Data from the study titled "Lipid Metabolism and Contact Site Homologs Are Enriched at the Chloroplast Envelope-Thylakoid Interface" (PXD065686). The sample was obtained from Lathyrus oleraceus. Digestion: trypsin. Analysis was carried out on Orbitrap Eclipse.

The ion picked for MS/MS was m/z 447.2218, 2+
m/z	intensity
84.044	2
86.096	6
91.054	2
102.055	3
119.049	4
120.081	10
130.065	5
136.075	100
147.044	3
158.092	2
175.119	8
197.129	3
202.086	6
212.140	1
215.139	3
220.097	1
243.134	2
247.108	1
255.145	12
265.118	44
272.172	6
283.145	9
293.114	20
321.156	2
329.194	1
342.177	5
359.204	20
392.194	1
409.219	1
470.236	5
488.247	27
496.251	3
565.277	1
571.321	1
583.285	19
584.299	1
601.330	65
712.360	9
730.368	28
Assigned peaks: 175.119 (y1) | 272.172 (y2) | 359.204 (y3) | 488.247 (y4) | 601.330 (y5) | 730.368 (y6) | 293.114 (b2) | 158.092 (y1-17) | 255.145 (y2-17) | 342.177 (y3-17) | 470.236 (y4-18) | 584.299 (y5-17) | 712.360 (y6-18) | 265.118 (a2) | 215.139 (int(EI-28)) | 243.134 (int(EI)) | 84.044 (imm(E-18)) | 86.096 (imm(L/I)) | 102.055 (imm(E)) | 136.075 (imm(Y))
Peptide candidates:
* YEIESPR [very strong, 99%]
Elemental formula: C39H60N10O14; Theoretical neutral mass: 892.4290 Da; Mass error: +0.0 ppm; Intensity explained: 83%; Backbone bonds with an ion: 6 of 6; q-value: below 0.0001; From protein: Inactive ATP-dependent zinc metalloprotease FTSHI 1 (KIW84_070709, A0A9D4VH19); Neutral mass: 892.429 Da; Order taken from the database: none